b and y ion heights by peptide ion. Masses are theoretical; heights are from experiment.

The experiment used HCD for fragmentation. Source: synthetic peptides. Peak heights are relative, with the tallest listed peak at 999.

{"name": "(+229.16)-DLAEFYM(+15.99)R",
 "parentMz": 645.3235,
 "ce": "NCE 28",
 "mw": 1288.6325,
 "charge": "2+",
 "masses": [175.119,322.154,345.197,458.281,529.318,632.286,658.361,761.329,805.429,832.366,945.450,968.493,1115.528],
 "heights": [689,30,739,230,270,280,999,40,519,70,90,280,60],
 "label": ["y1","y2","b1","b2","b3","y4","b4","y5","b5","y6","y7","b6","b7"]}

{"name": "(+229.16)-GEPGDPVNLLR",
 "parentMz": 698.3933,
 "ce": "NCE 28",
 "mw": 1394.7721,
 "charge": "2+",
 "masses": [175.119,287.192,416.234,555.301,685.335,711.451,881.457,980.552,995.500,1108.584,1109.595,1221.668],
 "heights": [100,30,280,10,949,999,20,100,20,10,10,20],
 "label": ["y1","b1","b2","y10^2","b5","y6","b7","y9","b8","b9","y10","b10"]}

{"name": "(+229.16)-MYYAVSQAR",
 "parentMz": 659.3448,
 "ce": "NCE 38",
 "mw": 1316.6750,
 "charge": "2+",
 "masses": [175.119,361.211,461.247,524.274,560.315,631.352,687.337,758.374,794.416,857.443,944.475,957.479],
 "heights": [999,529,160,310,170,290,380,729,130,320,140,320],
 "label": ["y1","b1","y4","b2","y5","y6","b3","b4","y7","b5","b6","y8"]}

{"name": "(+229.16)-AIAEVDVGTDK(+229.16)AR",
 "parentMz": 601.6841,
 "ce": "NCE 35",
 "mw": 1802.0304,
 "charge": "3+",
 "masses": [175.119,301.207,302.211,359.724,414.291,438.759,485.328,488.293,545.806,595.341,603.414,614.371,659.862,695.380,713.440,718.441,751.922,779.448,814.967,819.489,828.466,876.510,927.535,975.578,984.556,1090.605,1189.674,1200.631,1389.754],
 "heights": [180,130,300,30,100,40,80,999,20,110,20,210,30,90,60,20,70,50,100,40,519,80,20,40,20,50,30,60,20],
 "label": ["y1","b1","y3^2","y4^2","b2","y6^2","b3","y7^2","y8^2","y9^2","y3","b4","y10^2","y11^2","b5","y4","y12^2","b11^2","b12^2","y5","b6","y6","b7","y7","b8","y8","y9","b10","y11"]}

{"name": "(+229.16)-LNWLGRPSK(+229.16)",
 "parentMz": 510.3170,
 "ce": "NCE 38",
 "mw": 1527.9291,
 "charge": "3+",
 "masses": [280.684,343.254,358.734,376.276,387.245,443.787,457.297,463.308,485.295,536.827,560.361,577.338,593.848,643.377,756.461,773.483,813.482],
 "heights": [165,153,12,176,47,47,353,200,364,59,999,24,247,435,306,35,82],
 "label": ["y3^2","b1","y4^2","y1","y5^2","y6^2","b2","y2","b6^2","y7^2","y3","b8^2","y8^2","b3","b4","y5","b5"]}

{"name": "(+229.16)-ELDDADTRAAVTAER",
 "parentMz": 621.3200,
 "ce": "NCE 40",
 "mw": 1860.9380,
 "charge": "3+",
 "masses": [175.119,304.162,359.213,375.199,437.249,472.297,476.246,487.773,573.285,575.315,580.805,587.324,608.804,638.318,644.323,646.352,693.857,702.351,717.389,744.381,752.374,773.388,779.899,844.420,888.415],
 "heights": [390,20,160,30,30,60,90,999,10,60,90,130,10,50,20,90,20,200,150,20,20,50,10,20,180],
 "label": ["y1","y2","b1","y3","y8^2","b2","y4","y9^2","b8^2","y5","y11^2","b3","b9^2","y12^2","b10^2","y6","b11^2","b4","y7","b12^2","y14^2","b5","b13^2","b14^2","b6"]}

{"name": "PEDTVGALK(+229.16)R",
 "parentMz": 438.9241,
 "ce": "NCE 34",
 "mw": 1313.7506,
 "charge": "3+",
 "masses": [175.119,227.103,323.234,342.130,358.753,387.263,436.798,443.177,487.321,544.835,609.356,773.519],
 "heights": [150,70,10,40,10,90,90,20,390,709,999,30],
 "label": ["y1","b2","y3^2","b3","y4^2","y5^2","y6^2","b4","y7^2","y8^2","y9^2","y5"]}

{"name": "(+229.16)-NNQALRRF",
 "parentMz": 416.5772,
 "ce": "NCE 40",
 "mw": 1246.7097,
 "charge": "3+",
 "masses": [166.086,239.648,322.187,331.708,344.213,452.759,458.256,586.315,657.352,662.410],
 "heights": [60,30,180,40,999,50,759,240,100,30],
 "label": ["y1","y3^2","y2","y5^2","b1","y7^2","b2","b3","b4","y5"]}